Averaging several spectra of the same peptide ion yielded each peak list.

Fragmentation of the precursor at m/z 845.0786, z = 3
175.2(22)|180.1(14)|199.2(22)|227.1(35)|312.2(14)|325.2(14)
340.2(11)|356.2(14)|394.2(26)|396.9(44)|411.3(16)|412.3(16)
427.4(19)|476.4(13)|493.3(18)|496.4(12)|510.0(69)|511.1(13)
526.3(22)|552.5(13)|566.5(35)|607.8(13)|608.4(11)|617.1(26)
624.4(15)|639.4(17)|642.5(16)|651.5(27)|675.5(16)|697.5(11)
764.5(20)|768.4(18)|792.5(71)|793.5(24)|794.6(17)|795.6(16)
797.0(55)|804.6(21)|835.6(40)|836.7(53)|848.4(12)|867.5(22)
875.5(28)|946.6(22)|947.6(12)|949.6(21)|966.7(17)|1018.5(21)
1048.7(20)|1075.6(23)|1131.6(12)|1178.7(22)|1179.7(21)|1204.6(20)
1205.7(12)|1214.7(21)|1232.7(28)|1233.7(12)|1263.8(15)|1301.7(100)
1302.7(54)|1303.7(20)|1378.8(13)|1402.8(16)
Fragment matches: y1 at 175.2 | y4 at 476.4 | y6 at 675.5 | y7 at 804.6 | y8 at 875.5 | y9 at 946.6 | y10 at 1075.6 | y11 at 1204.6 | y12 at 1301.7 | y12^2 at 651.5 | y13 at 1402.8 | b8 at 792.5 | b8^2 at 396.9 | b10 at 1018.5 | b10^2 at 510.0 | b11 at 1131.6 | b11^2 at 566.5 | b12 at 1232.7 | b12^2 at 617.1 | y12-H2O^2 at 642.5 | b12-H2O at 1214.7 | a3 at 394.2 | a8 at 764.5 | b8 M+1 at 793.5 | y9 M+1 at 947.6 | y11 M+1 at 1205.7 | b12 M+1 at 1233.7 | y12 M+1 at 1302.7
Suggested sequence: RQHGAGGQPELTPEEAAEQAAVMR
Confidence: secure, 99%
Not ruled out: none
Backbone bonds with an ion: 12 of 23
Stretches of unproven order: R1-Q8, P9-E10, Q19-A20, A21-M23

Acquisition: The sample was obtained from Zea mays. Fragmentation method: HCD. Low-resolution MS/MS; allow 0.5 m/z on fragment masses.